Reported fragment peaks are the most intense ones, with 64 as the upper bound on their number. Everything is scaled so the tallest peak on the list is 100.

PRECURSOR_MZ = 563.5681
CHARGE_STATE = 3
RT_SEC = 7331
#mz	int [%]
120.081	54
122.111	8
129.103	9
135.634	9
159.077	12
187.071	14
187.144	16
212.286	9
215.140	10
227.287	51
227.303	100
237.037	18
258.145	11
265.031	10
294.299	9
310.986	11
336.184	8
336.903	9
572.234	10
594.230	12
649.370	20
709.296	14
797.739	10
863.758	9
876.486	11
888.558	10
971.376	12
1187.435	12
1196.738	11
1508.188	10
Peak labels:
- y4, 572.234
- y5, 709.296
- y7, 971.376
- y9, 1187.435
- y9^2, 594.230
- b2, 187.071
- a2, 159.077
- immonium F, 120.081
First choice: DATTISEC(mmts)LHTFC(mmts)R (0.90)
Mods: methylthio (MMTS) blocking on C8 and methylthio (MMTS) blocking on C13; Molecular formula: C68H109N19O23S4; Theoretical neutral mass: 1687.6827 Da; Backbone bonds with an ion: 5 of 13; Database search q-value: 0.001; Observed mass: 1687.682 Da; Order taken from the database: D1-A2, T3-I5, S6-E7, C8-L9, T11-R14

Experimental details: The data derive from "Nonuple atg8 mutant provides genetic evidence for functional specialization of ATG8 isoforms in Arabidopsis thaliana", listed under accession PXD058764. The biological source of the sample is Arabidopsis thaliana. Enzymatic digestion was performed using trypsin. Acquisition details: instrument Orbitrap Exploris 480, fragmentation HCD.